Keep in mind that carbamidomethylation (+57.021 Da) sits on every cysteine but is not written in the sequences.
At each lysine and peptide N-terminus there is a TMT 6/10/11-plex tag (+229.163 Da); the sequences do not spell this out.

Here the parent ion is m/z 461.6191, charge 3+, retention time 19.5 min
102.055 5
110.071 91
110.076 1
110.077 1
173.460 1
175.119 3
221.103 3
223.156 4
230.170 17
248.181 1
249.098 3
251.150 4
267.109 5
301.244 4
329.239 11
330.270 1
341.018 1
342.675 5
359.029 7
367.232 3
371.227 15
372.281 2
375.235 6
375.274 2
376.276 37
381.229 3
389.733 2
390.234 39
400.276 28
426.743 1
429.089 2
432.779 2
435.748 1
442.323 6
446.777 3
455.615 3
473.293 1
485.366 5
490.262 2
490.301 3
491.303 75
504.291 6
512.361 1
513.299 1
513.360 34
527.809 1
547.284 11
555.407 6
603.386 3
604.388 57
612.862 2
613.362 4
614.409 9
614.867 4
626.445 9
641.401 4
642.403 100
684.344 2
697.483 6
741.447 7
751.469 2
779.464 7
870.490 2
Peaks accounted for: 376.276 y1, 491.303 y2, 604.388 y3, 741.447 y4, 371.227 y4^2+, 870.490 y5, 435.748 y5^2+, 527.809 y7^2+, 329.239 b1, 400.276 b2, 513.360 b3, 642.403 b4, 779.464 b5, 390.234 b5^2+, 446.777 b6^2+, 504.291 b7^2+, 473.293 y2-H2O, 426.743 y5-H2O^2+, 381.229 b5-H2O^2+, 301.244 a1, 372.281 a2, 485.366 a3, 614.409 a4, 751.469 a5, 455.615 prec-H2O^3+, 223.156 int HL-CO, 249.098 int EH-H2O, 251.150 int HL, 267.109 int EH, 102.055 immonium E, 110.071 immonium H, 230.170 intact tag
Interpretation: VAIEHLDK
Confidence: very strong
Modified residues: only the fixed ones
Formula: C57[13C]8H109N13[15N]2O17
Monoisotopic mass: 1381.8335 Da
Mass error: +1.4 ppm
Explained intensity: 85%
Stretches of unproven order: none

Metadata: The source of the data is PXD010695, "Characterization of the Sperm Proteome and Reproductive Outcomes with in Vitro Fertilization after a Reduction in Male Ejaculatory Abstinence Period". The material is from Homo sapiens. The sample: material: sperm from semen; clinical group: normal. The enzyme used for digestion was trypsin. Acquisition: HCD on Orbitrap Fusion.